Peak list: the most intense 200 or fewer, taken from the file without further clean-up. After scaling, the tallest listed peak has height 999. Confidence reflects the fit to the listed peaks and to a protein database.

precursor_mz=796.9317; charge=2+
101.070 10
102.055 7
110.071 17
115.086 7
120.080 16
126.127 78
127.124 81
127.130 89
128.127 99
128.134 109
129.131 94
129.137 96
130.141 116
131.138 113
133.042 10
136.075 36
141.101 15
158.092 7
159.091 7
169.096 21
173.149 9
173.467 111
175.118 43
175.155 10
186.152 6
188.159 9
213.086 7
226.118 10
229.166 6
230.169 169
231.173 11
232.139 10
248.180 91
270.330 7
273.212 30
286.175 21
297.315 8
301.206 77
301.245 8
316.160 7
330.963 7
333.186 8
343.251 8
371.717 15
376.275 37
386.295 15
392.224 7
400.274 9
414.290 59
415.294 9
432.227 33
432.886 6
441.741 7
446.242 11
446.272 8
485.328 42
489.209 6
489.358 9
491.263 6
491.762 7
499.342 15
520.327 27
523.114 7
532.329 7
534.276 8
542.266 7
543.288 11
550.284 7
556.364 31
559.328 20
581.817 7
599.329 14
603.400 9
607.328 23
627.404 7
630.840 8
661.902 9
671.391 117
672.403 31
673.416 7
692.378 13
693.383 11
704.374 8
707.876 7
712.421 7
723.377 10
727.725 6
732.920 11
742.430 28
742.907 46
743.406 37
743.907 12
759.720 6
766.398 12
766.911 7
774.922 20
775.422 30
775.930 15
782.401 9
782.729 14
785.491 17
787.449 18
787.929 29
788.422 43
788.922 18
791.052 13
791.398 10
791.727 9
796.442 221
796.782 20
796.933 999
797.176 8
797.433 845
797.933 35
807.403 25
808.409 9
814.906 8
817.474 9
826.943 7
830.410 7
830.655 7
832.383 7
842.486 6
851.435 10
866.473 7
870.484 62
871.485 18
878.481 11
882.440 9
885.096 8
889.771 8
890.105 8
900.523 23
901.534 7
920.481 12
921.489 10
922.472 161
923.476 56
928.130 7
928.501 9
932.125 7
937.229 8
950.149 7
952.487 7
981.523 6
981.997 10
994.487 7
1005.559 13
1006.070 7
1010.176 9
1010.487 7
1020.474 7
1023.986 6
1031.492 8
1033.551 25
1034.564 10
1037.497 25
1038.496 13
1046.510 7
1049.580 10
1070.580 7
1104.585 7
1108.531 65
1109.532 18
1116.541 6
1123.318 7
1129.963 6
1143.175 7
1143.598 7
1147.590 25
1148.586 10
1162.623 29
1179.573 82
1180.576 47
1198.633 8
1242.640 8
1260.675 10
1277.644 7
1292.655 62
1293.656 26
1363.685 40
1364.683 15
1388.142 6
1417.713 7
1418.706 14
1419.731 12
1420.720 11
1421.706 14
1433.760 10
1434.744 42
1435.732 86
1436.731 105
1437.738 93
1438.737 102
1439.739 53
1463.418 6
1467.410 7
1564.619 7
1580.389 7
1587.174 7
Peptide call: [+229.1629]-ALAADAQYNLTGR (confidence 0.99)
Molecular formula: C66[13C]4H114N19[15N]O22
Precursor error: -2.0 ppm
Share of listed intensity explained: 64%
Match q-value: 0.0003
From protein: RNA recognition motif-containing protein (CTHT_0044440, G0S940)
Location: 158-170
Order not fixed by the main ion series: none
Peak labels: 175.118 is y1; 232.139 is y2; 333.186 is y3; 446.272 is y4; 723.377 is y6; 851.435 is y7; 922.472 is y8; 1037.497 is y9; 1108.531 is y10; 1179.573 is y11; 1292.655 is y12; 301.206 is b1; 414.290 is b2; 485.328 is b3; 556.364 is b4; 671.391 is b5; 742.430 is b6; 870.484 is b7; 1033.551 is b8; 1147.590 is b9; 1260.675 is b10; 158.092 is y1-NH3; 316.160 is y3-NH3; 543.288 is y5-NH3; 1020.474 is y9-NH3; 273.212 is a1; 386.295 is a2; 842.486 is a7; 1005.559 is a8; 787.929 is precursor-H2O++; 788.422 is precursor-NH3++; 796.933 is precursor++; 101.070 is immonium Q; 136.075 is immonium Y; 230.169 is whole tag; 126.127 is reporter ion; 127.124 is reporter ion; 127.130 is reporter ion; 128.127 is reporter ion; 128.134 is reporter ion; 129.131 is reporter ion; 129.137 is reporter ion; 130.141 is reporter ion; 131.138 is reporter ion; 231.173 is whole tag 13C; 415.294 is b2 13C; 788.922 is precursor-NH3++ 13C; 797.433 is precursor++ 13C; 797.933 is precursor++ 13C2; 871.485 is b7 13C; 923.476 is y8 13C; 1038.496 is y9 13C; 1109.532 is y10 13C; 1148.586 is b9 13C; 1180.576 is y11 13C; 1293.656 is y12 13C

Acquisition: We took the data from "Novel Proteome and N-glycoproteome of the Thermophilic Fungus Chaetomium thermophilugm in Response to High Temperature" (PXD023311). The sample analysed here came from Thermochaetoides thermophila. Conditions of this sample: strain: CGMCC 3.17990; material: mycelium; medium: CCM medium; time: 3 days growth; temperature: 30, 50 and 55 °C mixed in one TMT set; fraction: 6. Enzyme: trypsin. Acquisition details: instrument Q Exactive Plus, fragmentation HCD.